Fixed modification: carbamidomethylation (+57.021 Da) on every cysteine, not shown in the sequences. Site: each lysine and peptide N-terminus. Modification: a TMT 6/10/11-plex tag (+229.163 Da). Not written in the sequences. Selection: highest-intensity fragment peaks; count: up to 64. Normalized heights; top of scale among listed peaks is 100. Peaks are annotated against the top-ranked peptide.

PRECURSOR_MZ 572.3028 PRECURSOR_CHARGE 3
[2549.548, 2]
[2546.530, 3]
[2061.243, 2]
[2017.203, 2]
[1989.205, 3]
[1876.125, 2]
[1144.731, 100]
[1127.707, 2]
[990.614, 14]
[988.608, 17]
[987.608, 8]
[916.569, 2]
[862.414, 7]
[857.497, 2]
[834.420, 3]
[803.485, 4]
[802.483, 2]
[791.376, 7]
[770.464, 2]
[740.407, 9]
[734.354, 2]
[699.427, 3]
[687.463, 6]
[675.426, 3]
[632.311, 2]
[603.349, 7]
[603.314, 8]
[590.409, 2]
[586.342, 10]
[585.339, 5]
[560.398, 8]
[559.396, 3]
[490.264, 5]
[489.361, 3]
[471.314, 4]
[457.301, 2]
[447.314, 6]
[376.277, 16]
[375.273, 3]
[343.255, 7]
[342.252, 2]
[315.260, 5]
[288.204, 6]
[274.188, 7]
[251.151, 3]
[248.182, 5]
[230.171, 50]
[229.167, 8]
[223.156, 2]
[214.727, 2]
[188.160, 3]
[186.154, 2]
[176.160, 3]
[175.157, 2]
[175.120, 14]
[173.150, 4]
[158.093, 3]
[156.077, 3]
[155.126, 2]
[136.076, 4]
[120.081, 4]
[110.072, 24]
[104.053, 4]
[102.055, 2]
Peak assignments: {"175.120": "y1 +R", "274.188": "y2 +V", "490.264": "y4 +SE", "603.349": "y5 +L", "740.407": "y6 +H", "603.314": "b4", "734.354": "b5 +M", "791.376": "b6 +G", "862.414": "b7 +A", "158.093": "y1-NH3", "585.339": "y5-H2O", "834.420": "a7", "102.055": "immonium E", "104.053": "immonium M", "110.072": "immonium H", "230.171": "cleaved tag"}
Candidate: MGQGMGAIHLSEVR
How sure: confident, 99%
Explained intensity: 33%
Source protein: Lysyl oxidase homolog 3 (LOXL3, P58215)
Protein positions: 362-375
Organism: Homo sapiens
Neutral mass: 1713.887 Da
Residues whose order the peaks leave open: M1-G4, S11-E12

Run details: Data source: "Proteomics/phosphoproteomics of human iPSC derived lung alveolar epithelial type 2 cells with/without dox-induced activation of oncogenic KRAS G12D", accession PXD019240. This one is from Homo sapiens. Sample details: strain: iPSC line with NKX2-1 GFP and SFTPC tdTomato reporters; material: iPSC-derived alveolar epithelial type 2 cells; genotype: doxycycline-inducible KRAS G12D in AAVS1; extract: whole proteome; tmt mix: doxycycline vs vehicle. The proteins were cleaved with trypsin. The peptides were measured on Q Exactive HF-X. Charge deconvolution was applied to those fragments whose charge was readable.